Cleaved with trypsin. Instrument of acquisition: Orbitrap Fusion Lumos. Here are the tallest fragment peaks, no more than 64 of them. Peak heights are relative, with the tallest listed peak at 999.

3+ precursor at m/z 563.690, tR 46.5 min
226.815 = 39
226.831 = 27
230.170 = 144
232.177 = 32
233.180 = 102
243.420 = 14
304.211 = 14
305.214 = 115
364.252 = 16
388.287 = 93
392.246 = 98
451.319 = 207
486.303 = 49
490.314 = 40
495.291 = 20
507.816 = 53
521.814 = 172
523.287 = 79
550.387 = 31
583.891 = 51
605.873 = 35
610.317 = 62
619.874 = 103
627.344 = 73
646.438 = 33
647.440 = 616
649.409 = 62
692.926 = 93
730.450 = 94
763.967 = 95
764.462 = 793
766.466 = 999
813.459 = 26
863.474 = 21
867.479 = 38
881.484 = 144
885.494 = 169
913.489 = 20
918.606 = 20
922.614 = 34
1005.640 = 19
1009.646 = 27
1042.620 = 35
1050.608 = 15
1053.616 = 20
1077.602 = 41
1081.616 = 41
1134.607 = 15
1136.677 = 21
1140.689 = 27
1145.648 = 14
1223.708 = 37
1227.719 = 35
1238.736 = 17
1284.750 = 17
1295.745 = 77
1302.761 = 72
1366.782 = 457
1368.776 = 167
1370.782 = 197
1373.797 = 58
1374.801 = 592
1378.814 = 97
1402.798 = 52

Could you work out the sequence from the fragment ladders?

Precursor m/z 563.690 at 3+ works out to 1688.048 Da neutral mass.

Stepping through the y ions from the C-terminus, beginning from water plus a proton (19.018):
y1 451.319: +432.301 = K(+304.21)
y2 550.387: +99.068 = V
y3 647.440: +97.053 = P
What remains between the final y ion and the whole peptide (MH+)? 1041.62 = unidentified residues

In the b series, reading runs from the N-terminus and begins at a proton (1.007):
b1 392.246: +391.239 = S with the terminal +304.21
b2 523.287: +131.041 = M
b3 610.317: +87.030 = S
b4 1042.620: +432.303 = K(+304.21)
b6 1238.736: +196.116 = maybe P + V; order not shown
The whole peptide (MH+ - H2O) lies 432.31 above the last b ion, matching K(+304.21)

The matched peptide reads [TMTpro]-SMSK[TMTpro]PVK[TMTpro] and has a calculated mass of 1688.048 Da.

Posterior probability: 98%
Peak identities: whole tag at 305.21, a1 at 364.25, b1 at 392.25, y1 at 451.32, a2 at 495.29, b4^2 at 521.81, b2 at 523.29, y2 at 550.39, y5^2 at 583.89, b3 at 610.32, b6^2 at 619.87, y3 at 647.44, y6^2 at 649.41, b4 at 1042.62, b6 at 1238.74